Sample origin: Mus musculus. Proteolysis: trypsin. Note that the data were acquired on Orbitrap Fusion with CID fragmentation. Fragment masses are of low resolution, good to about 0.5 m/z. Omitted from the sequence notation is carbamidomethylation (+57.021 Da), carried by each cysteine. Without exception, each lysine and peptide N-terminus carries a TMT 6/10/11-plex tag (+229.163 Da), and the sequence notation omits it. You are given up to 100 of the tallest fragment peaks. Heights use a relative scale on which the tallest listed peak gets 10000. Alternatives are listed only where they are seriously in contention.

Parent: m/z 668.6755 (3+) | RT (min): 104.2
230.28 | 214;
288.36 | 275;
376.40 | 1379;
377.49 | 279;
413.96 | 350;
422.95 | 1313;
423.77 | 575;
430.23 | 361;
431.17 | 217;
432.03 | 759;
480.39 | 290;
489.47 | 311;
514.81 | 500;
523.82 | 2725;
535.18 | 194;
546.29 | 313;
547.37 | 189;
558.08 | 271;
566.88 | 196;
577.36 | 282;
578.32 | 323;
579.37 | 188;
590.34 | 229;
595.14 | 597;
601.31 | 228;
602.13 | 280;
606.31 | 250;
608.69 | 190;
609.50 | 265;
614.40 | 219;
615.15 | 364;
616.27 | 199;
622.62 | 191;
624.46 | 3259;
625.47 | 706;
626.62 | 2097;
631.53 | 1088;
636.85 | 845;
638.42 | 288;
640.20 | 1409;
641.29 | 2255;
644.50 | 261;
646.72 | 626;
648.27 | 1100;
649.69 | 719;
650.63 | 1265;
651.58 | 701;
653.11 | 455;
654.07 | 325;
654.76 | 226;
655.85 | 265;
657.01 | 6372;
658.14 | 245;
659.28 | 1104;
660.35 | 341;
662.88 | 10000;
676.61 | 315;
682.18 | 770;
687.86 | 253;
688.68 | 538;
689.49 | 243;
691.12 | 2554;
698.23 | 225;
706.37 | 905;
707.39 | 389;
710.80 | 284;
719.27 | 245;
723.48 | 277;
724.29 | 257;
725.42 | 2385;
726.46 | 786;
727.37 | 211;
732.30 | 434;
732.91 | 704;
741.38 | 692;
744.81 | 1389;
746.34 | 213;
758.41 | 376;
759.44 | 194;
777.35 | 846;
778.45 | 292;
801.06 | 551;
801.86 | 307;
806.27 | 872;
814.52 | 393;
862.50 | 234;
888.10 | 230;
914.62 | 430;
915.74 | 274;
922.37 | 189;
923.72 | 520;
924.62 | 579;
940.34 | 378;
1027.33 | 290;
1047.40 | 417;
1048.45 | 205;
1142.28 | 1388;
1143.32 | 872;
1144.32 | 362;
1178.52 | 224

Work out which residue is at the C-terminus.
K, that is, lysine.

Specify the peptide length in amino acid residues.
Number of residues: 13.

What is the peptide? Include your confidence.
EAFEAYSDHTTFK 99%

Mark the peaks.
{"y1": 376.40, "y1 13C": 377.49, "b2": 430.23, "y7-H2O^2": 523.82, "b3": 577.36, "y3": 624.46, "y3 13C": 625.47, "b9-H2O^2": 631.53, "b9^2": 640.20, "y9-NH3^2 or y9-H2O^2": 641.29, "parent-H2O^3": 662.88, "b10^2": 691.12, "b4": 706.37, "y4": 725.42, "y4 13C": 726.46, "b5": 777.35, "b5 13C": 778.45, "b12-H2O^2 or b12-NH3^2": 806.27, "y5": 862.50, "b6": 940.34, "b8": 1142.28, "b8 13C": 1143.32}

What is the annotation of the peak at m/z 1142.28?
At m/z 1142.28: b8, corresponding to the first 8 residues (EAFEAYSD), charge 1+.